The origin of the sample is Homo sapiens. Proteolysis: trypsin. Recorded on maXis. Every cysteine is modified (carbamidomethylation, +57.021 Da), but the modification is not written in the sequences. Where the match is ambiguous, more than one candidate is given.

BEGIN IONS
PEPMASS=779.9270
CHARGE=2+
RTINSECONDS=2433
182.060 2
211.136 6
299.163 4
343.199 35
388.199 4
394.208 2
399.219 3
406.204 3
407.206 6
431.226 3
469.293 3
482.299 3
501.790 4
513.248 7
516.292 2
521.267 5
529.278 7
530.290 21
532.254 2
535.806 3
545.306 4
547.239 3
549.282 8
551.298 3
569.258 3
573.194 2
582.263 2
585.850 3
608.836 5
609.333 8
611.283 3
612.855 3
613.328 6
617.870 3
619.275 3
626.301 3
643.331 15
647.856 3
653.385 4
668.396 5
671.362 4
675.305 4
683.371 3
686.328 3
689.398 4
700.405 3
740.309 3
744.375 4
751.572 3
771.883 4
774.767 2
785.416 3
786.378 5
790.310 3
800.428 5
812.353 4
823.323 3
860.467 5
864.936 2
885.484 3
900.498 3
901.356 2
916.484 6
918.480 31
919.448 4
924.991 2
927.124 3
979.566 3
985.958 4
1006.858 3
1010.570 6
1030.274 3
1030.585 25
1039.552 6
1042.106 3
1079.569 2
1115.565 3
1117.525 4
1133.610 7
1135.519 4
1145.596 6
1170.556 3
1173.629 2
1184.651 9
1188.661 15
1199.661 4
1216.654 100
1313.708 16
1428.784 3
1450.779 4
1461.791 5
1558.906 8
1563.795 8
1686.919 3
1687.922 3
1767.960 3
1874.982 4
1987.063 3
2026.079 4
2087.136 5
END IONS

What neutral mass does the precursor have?
The m/z less the proton mass (1.00728), all multiplied by 2, is 1557.839 Da.

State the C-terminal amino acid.
Residue: asparagine (N).

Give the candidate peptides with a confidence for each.
KFICPLTGLWPIN - 0.98

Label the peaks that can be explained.
y(3)	343.199
int. PLTGL	482.299
y(4)	529.278
b(4)-NH3	532.254
b(4)	549.282
b(10)^2+	608.836
y(7)	800.428
b(7)	860.467
y(9)	1010.570
b(9)	1030.585
a(10)	1188.661
b(10)	1216.654
b(11)	1313.708

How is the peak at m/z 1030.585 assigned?
The ion observed at m/z 1030.585 is b(9). It represents the first 9 residues (KFICPLTGL), charge 1+.

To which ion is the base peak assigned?
The annotation at m/z 1216.654 is b(10), which stands for the first 10 residues (KFICPLTGLW), charge 1+.

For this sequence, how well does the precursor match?
Calculated m/z 779.9262 implies an error of +1.1 ppm.

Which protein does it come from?
Beta-2-glycoprotein 1 (APOH, P02749), residues 63 to 75.